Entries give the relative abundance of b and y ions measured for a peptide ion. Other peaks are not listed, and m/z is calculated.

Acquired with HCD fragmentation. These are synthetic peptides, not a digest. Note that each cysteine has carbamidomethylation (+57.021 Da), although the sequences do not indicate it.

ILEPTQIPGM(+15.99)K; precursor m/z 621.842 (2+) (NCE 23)
    147.113 : 3 <y1>
    227.175 : 74 <b2>
    351.170 : 2 <y3>
    356.218 : 51 <b3>
    444.236 : 45 <y8²⁺>
    448.222 : 56 <y4>
    508.758 : 45 <y9²⁺>
    561.307 : 8 <y5>
    565.300 : 7 <y10²⁺>
    682.377 : 4 <b6>
    689.365 : 4 <y6>
    795.461 : 15 <b7>
    887.466 : 100 <y8>
    1016.508 : 40 <y9>
    1129.592 : 3 <y10>

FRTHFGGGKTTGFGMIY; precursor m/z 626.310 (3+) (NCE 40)
    182.081 : 100 <y1>
    271.645 : 7 <b4²⁺>
    295.165 : 17 <y2>
    304.177 : 14 <b2>
    373.690 : 3 <b6²⁺>
    402.201 : 4 <b7²⁺>
    405.224 : 7 <b3>
    430.712 : 3 <b8²⁺>
    494.759 : 11 <b9²⁺>
    542.283 : 57 <b4>
    545.283 : 7 <b10²⁺>
    566.279 : 2 <y11²⁺>
    595.807 : 3 <b11²⁺>
    624.318 : 4 <b12²⁺>
    689.352 : 22 <b5>
    697.852 : 3 <b13²⁺>
    726.363 : 9 <b14²⁺>
    746.373 : 9 <b6>
    803.395 : 8 <b7>
    860.416 : 17 <b8>
    988.511 : 10 <b9>
    1089.559 : 2 <b10>

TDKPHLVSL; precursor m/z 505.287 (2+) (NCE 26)
    132.102 : 13 <y1>
    217.082 : 20 <b2>
    219.134 : 100 <y2>
    290.148 : 4 <b5²⁺>
    318.202 : 11 <y3>
    345.177 : 4 <b3>
    346.690 : 47 <b6²⁺>
    396.224 : 54 <b7²⁺>
    397.250 : 16 <y7²⁺>
    431.286 : 2 <y4>
    439.740 : 55 <b8²⁺>
    442.230 : 1 <b4>
    454.764 : 7 <y8²⁺>
    568.345 : 3 <y5>
    579.289 : 22 <b5>
    665.398 : 29 <y6>
    692.373 : 36 <b6>
    791.441 : 75 <b7>
    793.493 : 18 <y7>
    878.473 : 8 <b8>
    908.520 : 6 <y8>